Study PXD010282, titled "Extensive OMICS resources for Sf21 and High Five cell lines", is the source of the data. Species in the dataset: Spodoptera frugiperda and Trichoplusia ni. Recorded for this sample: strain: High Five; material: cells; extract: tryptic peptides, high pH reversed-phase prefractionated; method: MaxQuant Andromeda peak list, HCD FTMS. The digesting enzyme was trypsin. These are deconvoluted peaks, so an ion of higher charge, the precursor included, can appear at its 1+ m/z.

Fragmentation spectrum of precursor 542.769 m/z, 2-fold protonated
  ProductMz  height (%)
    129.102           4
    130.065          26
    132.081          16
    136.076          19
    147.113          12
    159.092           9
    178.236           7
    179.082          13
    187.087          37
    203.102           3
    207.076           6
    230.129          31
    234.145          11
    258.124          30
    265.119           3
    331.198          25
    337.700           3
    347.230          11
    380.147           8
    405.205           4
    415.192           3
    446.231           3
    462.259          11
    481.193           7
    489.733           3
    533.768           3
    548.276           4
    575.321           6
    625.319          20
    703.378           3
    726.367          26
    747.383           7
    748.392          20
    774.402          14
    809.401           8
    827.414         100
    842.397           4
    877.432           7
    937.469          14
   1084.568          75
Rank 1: AWTTYDLSK
Est. probability: 0.99
Share of listed intensity explained: 52%
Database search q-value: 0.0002
Protein: Non-lysosomal glucosylceramidase (LOC113497787, A0A7E5VY89)
Organism: Trichoplusia ni
Precursor neutral mass: 1083.523 Da
Order not fixed by the main ion series: A1-W2
Ions assigned: 147.11: y1; 234.15: y2; 347.23: y3; 462.26: y4; 625.32: y5; 726.37: y6; 827.41: y7; 258.12: b2; 129.10: y1-H2O; 809.40: y7-H2O; 405.21: y7-H2O^2; 230.13: a2; 533.77: precursor-H2O^2; 203.10: internal TT; 265.12: internal TY; 380.15: internal TYD; 481.19: internal TTYD; 136.08: imm. Y; 159.09: imm. W